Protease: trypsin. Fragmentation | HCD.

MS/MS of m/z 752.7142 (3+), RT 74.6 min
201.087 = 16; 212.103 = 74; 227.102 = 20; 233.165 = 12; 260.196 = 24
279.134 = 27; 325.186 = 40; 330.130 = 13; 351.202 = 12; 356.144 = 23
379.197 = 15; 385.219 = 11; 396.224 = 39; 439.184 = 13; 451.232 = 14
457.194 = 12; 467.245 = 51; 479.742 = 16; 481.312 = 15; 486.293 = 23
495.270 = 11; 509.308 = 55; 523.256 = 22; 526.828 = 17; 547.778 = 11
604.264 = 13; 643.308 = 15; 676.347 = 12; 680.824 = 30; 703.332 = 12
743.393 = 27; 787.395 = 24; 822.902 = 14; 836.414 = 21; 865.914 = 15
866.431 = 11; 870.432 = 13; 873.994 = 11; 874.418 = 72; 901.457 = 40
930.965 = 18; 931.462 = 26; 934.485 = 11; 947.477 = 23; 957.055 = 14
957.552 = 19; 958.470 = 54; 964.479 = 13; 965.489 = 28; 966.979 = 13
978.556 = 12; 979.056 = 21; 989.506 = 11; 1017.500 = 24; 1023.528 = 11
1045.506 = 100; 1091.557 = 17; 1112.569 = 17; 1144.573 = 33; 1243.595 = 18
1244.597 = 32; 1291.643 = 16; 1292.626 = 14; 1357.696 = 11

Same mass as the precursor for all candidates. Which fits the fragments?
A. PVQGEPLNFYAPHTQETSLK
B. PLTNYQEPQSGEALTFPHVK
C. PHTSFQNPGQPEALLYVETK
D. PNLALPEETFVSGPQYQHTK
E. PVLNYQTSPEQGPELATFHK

Answer: D
Matches among the b and y ions: 2 for A, 0 for B, 1 for C, 18 for D and 0 for E.

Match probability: 99%
Explained peaks: 1045.51 y9+ | 212.10 b2+ | 874.42 y15++ | 509.31 b5+ | 958.47 y8+ | 325.19 b3+ | 901.46 y7+ | 396.22 b4+ | 1144.57 y10+ | 965.49 b9+ | 931.46 y16++ 13C | 947.48 b9-H2O+ | 356.14 int PEE | 523.26 y9++ | 227.10 int PE | 930.97 y16++ | 1112.57 b10+ | 1291.64 y11+ | 479.74 y8++ | 379.20 b4-NH3+ | 481.31 a5+ | 865.91 y15-NH3++ | 451.23 y7++ | 604.26 int PEETF | 703.33 int PEETFV | 457.19 int PEET | 676.35 y5+ | 385.22 y3+ | 495.27 y4-H2O+